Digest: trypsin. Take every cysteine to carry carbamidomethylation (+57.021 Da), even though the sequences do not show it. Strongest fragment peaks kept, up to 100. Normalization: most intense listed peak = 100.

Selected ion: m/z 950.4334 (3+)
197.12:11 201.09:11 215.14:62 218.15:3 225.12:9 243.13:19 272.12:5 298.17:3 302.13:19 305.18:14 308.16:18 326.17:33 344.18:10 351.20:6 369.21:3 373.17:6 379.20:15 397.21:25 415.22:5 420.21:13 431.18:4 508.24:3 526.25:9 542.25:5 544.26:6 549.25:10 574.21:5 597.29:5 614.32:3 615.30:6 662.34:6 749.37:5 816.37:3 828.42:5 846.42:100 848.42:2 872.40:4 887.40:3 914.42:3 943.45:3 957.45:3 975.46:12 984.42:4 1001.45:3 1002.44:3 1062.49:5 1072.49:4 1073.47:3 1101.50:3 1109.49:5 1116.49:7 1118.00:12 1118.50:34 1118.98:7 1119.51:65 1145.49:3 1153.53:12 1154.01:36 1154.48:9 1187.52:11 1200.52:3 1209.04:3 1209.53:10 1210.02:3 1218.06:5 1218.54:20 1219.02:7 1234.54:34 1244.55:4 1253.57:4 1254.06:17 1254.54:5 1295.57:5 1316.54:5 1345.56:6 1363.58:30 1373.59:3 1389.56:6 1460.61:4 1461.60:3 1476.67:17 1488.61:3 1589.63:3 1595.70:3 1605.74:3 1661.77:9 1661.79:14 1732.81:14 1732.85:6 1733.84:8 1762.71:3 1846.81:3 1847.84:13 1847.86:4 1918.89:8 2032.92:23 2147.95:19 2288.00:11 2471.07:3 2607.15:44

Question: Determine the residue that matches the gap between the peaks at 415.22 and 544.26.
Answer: Peak-to-peak difference 129.04; matches glutamate (E), residue mass 129.04.

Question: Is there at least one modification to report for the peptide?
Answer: Yes (deamidation on N17).

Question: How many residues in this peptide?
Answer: Length: 28 residues.

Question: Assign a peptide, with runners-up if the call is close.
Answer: EITAEASDNADAGKLEN(+0.98)GSEPSLEDSAK
Reliability: 0.99

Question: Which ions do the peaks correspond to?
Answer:
mz,ion
201.09,internal AE
215.14,a2
218.15,y2
225.12,b2-H2O
243.13,b2
272.12,internal AEA
298.17,internal PSL
302.13,internal TAE
305.18,y3
326.17,b3-H2O
344.18,b3
373.17,internal TAEA
397.21,b4-H2O
415.22,b4
420.21,y4
526.25,b5-H2O
542.25,internal PSLED
544.26,b5
549.25,y5
597.29,b6-H2O
615.30,b6
662.34,y6
749.37,y7
828.42,y8-H2O
846.42,y8
957.45,y9-H2O
975.46,y9
984.42,b10-H2O
1002.44,b10
1062.49,y10
1101.50,y11-H2O
1109.49,y22-NH3++
1118.00,y22++
1119.51,y11
1209.04,y24-H2O++
1209.53,y24-NH3++
1234.54,y12
1244.55,y25-H2O++
1253.57,y25++
1295.57,y26-NH3++
1345.56,y13-H2O
1363.58,y13
1476.67,y14
1661.79,y16
1732.81,y17
1847.84,y18
1918.89,y19
2032.92,y20
2147.95,y21
2288.00,y23-H2O
2607.15,y26

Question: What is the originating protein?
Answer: ACT domain-containing protein (SMACR_02388, A0A8S8ZRP7), residues 186 to 213.

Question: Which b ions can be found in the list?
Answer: b2, b3, b4, b5, b6 and b10.

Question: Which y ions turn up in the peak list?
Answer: y2, y3, y4, y5, y6, y7, y8, y9, y10, y11, y12, y13, y14, y16, y17, y18, y19, y20, y21, y22, y25 and y26.

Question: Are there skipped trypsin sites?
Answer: Yes, 1: after K14.